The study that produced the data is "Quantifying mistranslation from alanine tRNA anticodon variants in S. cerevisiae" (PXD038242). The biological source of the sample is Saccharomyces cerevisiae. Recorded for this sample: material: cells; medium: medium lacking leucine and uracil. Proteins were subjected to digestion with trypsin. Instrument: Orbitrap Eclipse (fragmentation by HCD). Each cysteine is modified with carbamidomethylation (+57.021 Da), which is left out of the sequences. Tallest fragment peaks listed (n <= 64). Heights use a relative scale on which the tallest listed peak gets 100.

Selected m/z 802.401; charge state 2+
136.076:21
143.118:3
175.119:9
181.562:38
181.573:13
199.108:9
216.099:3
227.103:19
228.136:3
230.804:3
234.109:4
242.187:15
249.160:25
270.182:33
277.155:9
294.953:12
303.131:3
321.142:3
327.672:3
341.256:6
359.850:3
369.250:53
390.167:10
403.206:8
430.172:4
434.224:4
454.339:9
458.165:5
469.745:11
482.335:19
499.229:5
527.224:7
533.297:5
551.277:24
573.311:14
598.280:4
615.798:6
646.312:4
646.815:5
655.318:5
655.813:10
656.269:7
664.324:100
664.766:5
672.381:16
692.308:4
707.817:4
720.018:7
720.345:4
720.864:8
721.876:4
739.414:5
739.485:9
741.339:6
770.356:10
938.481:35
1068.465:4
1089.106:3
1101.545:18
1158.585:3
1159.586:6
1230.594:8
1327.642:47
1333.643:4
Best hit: YLPEYHEVK[+42.0106]NNR
Confidence in the match: high, 99%
Theoretical neutral mass: 1602.7791 Da
Intensity explained: 62%
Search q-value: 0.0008
Source protein: Uroporphyrinogen decarboxylase (HEM12, P32347)
Fragment ions: 136.076 imm. Y | 143.118 imm. K(ac) | 175.119 y1 | 199.108 internal PE-28 | 227.103 internal PE | 242.187 internal VK[+42.0106]-28 | 249.160 a2 | 270.182 internal VK[+42.0106] | 277.155 b2 | 390.167 internal PEY | 403.206 y3 | 430.172 internal EYH | 469.745 y7^2+ | 527.224 internal PEYH | 551.277 y8^2+ | 573.311 y4 | 615.798 y9^2+ | 655.318 y10-18^2+ | 655.813 y10-17^2+ | 656.269 internal PEYHE | 664.324 y10^2+ | 672.381 y5 | 720.864 y11^2+ | 938.481 y7 | 1101.545 y8 | 1230.594 y9 | 1327.642 y10